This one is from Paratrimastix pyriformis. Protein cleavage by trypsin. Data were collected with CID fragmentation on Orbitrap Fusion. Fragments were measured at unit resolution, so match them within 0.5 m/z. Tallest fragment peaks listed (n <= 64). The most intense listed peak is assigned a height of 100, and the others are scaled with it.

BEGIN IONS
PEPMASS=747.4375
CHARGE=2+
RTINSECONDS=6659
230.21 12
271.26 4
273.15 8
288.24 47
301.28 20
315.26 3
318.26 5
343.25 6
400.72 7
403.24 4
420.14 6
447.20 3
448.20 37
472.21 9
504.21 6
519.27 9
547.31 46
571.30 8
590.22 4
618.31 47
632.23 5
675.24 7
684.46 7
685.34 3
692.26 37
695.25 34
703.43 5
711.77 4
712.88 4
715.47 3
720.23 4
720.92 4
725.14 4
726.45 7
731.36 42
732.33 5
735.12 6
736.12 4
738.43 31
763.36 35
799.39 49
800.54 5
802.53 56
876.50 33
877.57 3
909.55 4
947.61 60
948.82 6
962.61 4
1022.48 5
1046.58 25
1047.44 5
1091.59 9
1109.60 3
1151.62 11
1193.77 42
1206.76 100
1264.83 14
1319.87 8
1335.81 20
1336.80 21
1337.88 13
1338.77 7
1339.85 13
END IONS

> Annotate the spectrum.
a1 273.15
b1 301.28
a2 420.14
b2 448.20
a3 519.27
b3 547.31
a4 590.22
b4 618.31
y6-NH3 675.24
y6 692.26
a5 703.43
b5 731.36
b5 iso1 732.33
precursor-H2O^2 738.43
y7 763.36
b6 802.53
y8 876.50
y8 iso1 877.57
y9 947.61
y10 1046.58
y10 iso1 1047.44
a9 1091.59
y11 1193.77
b11 1319.87

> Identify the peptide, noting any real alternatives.
* [+229.1629]-AFVAIAPGYISR, probability 98%

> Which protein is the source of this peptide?
dolichyl-diphosphooligosaccharide--protein glycotransferase (PAPYR_2101, A0ABQ8UQT7), residues 985 to 996; number of other genes with the same peptide: 1.